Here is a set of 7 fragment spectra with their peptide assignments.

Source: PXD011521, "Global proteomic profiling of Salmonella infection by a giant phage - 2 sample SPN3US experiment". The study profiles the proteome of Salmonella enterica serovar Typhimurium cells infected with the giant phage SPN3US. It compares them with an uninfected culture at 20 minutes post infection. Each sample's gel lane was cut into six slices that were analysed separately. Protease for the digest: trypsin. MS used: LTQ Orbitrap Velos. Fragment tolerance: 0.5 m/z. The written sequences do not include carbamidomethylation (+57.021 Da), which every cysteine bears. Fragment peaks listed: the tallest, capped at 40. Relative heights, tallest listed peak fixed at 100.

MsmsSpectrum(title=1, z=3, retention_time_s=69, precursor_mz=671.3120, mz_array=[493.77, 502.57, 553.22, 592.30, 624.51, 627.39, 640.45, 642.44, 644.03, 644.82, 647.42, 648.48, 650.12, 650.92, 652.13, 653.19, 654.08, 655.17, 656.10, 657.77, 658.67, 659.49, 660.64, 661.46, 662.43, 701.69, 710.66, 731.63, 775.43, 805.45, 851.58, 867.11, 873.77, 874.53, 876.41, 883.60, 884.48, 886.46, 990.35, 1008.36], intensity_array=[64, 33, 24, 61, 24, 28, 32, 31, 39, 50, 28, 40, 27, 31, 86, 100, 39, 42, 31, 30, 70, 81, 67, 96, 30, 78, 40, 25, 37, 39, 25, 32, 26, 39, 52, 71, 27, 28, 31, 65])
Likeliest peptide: NM[+15.9949]SIVENTVTDTVEMANK [90%]
Ions assigned:
* 661.46 = b12++
* 1008.36 = y9
* 592.30 = y5
* 876.41 = b16++ or y16++
* 775.43 = b14++
* 553.22 = b10++

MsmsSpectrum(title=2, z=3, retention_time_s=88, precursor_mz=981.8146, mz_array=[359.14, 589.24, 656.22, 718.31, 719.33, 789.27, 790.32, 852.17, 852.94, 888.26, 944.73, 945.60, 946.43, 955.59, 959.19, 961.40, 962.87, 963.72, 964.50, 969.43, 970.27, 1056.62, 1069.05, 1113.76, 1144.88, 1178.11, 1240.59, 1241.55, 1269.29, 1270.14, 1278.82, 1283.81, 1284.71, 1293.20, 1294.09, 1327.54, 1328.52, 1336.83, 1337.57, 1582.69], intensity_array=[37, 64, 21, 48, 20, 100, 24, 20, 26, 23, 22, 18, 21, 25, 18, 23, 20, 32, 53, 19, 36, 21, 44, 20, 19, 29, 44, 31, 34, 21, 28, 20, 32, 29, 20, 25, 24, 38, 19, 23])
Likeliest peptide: GETTPAVVETAALSAAIQEESVAETESPR [90%]
Ions assigned:
* 789.27 = y7
* 589.24 = y5
* 718.31 = y6
* 1069.05 = b22-H2O++
* 1240.59 = b13
* 1336.83 = b27++
* 359.14 = y3
* 1269.29 = y25-H2O++
* 1241.55 = b13 isotope
* 1178.11 = b24++
* 1293.20 = b26++
* 1327.54 = b14 or b27-H2O++
* 790.32 = y7 isotope
* 1582.69 = b17
* 888.26 = y8
* 944.73 = y18++
* 656.22 = b7
* 1113.76 = b23++
* 719.33 = y6 isotope
* 852.17 = y16++
* 1144.88 = y22++

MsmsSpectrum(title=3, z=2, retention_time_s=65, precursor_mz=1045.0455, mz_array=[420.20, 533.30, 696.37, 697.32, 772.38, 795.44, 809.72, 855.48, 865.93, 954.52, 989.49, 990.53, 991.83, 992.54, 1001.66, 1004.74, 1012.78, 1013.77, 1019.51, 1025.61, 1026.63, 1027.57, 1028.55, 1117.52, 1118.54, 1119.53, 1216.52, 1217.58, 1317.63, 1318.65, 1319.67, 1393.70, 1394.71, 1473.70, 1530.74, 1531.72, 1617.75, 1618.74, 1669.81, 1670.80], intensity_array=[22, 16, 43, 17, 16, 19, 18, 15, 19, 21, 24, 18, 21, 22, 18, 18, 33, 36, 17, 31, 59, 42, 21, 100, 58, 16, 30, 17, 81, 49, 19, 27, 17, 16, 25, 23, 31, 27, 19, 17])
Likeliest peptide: SSALLSGGVTVAGGHVYIGSEK [99%]
Ions assigned:
* 1117.52 = y11
* 1317.63 = y13
* 1118.54 = y11 isotope
* 1318.65 = y13 isotope
* 696.37 = y6
* 1617.75 = y17
* 1025.61 = b12-H2O
* 1216.52 = y12
* 1393.70 = b16
* 1618.74 = y17 isotope
* 1530.74 = y16
* 989.49 = y9
* 1531.72 = y16 isotope
* 420.20 = y4
* 992.54 = y21-H2O++
* 954.52 = b11-H2O
* 1669.81 = b18
* 795.44 = y7
* 865.93 = y18++
* 1001.66 = y21++
* 990.53 = y9 isotope
* 809.72 = y17++
* 1217.58 = y12 isotope
* 1670.80 = b18 isotope
* 1394.71 = b16 isotope
* 697.32 = y6 isotope
* 533.30 = y5
* 772.38 = b9
* 1473.70 = y15
* 855.48 = b10-H2O

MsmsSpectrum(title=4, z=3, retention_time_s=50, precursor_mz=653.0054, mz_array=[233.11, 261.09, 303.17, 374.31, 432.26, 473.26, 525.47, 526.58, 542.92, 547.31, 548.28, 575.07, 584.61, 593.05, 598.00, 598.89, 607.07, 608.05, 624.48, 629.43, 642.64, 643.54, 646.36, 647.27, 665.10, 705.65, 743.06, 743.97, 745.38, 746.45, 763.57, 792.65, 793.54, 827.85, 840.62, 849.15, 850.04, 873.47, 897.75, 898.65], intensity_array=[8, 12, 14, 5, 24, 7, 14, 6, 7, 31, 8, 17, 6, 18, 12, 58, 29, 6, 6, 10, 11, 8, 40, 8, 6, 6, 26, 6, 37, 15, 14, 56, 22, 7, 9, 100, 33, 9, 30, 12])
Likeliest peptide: YPIVRPQETQVVDEQR [99%]
Ions assigned:
* 849.15 = y14++
* 598.89 = y15+++
* 792.65 = y13++
* 646.36 = y5
* 745.38 = y6
* 547.31 = y4
* 897.75 = y15++
* 607.07 = b10++
* 743.06 = y12++
* 432.26 = y3
* 746.45 = y6 isotope
* 763.57 = b13++
* 303.17 = y2
* 598.00 = b10-H2O++
* 261.09 = b2
* 629.43 = b5
* 873.47 = y7
* 233.11 = a2
* 548.28 = y4 isotope
* 647.27 = y5 isotope
* 827.85 = b14++
* 542.92 = b9++
* 473.26 = b4
* 665.10 = y11++
* 374.31 = b3

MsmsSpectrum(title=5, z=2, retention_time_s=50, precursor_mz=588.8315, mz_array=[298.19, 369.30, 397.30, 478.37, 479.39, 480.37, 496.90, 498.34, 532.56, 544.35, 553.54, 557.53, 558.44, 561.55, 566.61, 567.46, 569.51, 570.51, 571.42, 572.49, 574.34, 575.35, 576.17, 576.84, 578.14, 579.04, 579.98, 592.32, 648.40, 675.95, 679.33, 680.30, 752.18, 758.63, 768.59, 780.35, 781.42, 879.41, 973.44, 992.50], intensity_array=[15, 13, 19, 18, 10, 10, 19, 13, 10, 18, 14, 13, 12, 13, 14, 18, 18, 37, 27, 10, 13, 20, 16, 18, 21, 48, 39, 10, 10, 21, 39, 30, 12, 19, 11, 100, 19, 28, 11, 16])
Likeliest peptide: LALVTSPAGYGK [99%]
Ions assigned:
* 780.35 = y8
* 679.33 = y7
* 879.41 = y9
* 496.90 = y10++
* 781.42 = y8 isotope
* 397.30 = b4
* 992.50 = y10
* 298.19 = b3
* 369.30 = a4
* 498.34 = b5
* 973.44 = b10
* 480.37 = b5-H2O
* 592.32 = y6
* 532.56 = y11++

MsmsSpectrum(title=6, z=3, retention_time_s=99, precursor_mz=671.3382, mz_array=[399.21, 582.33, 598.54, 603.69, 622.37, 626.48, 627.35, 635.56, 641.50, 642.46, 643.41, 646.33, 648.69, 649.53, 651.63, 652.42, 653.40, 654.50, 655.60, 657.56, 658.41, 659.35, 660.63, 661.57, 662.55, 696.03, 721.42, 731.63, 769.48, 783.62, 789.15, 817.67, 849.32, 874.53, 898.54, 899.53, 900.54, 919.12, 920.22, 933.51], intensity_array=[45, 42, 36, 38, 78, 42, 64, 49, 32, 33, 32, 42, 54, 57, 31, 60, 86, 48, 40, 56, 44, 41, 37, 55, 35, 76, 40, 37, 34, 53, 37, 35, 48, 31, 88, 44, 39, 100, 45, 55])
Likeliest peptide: IVMEALCQFAQVFQAEK [90%]
Ions assigned:
* 622.37 = y5
* 696.03 = b12++
* 933.51 = b16++
* 849.32 = y7
* 582.33 = b10++
* 646.33 = b11++
* 721.42 = y6
* 598.54 = y10++
* 769.48 = b13++

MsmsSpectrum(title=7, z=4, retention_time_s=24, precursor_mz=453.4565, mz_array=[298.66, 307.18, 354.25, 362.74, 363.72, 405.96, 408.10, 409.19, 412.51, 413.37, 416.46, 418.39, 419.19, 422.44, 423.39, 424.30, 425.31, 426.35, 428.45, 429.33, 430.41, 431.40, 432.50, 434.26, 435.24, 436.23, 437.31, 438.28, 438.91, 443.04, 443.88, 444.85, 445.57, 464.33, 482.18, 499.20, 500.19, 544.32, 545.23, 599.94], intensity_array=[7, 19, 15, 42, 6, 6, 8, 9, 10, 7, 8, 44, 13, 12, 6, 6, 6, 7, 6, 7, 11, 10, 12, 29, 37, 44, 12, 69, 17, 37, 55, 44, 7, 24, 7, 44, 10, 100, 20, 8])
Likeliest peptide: LRDNPQCADQEHEAK [90%]
Ions assigned:
* 544.32 = y9++
* 438.28 = y11+++
* 499.20 = b4
* 362.74 = b6++
* 443.04 = b7++
* 464.33 = y8++
* 307.18 = y5++
* 500.19 = b4 isotope